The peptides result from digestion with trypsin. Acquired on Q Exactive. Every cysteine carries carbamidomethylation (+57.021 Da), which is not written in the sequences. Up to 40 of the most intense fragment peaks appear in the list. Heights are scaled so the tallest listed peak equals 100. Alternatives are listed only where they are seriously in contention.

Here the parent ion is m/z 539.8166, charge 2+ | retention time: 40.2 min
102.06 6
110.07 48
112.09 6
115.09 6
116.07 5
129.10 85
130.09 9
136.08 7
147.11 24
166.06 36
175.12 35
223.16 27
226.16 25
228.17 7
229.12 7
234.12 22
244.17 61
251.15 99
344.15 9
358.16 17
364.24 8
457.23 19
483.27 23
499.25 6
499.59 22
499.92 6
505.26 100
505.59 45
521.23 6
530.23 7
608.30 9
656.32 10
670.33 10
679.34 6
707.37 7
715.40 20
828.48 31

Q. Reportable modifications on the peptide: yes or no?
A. No, there is none to report.

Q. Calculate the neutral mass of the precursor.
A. It comes to 1077.619 Da, via (m/z − 1.00728) × 2.

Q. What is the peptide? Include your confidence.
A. LHLDEVKPK
Confidence in the match: 99%

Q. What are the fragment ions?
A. 147.11 = y1; 244.17 = y2; 715.40 = y6; 828.48 = y7; 483.27 = y8²⁺; 251.15 = b2; 364.24 = b3; 608.30 = b5; 707.37 = b6; 129.10 = y1-H2O; 130.09 = y1-NH3; 226.16 = y2-H2O; 223.16 = a2; 228.17 = internal-VK; 229.12 = internal-LD; 344.15 = internal-DEV; 358.16 = internal-LDE; 457.23 = internal-LDEV; 102.06 = imm E; 110.07 = imm H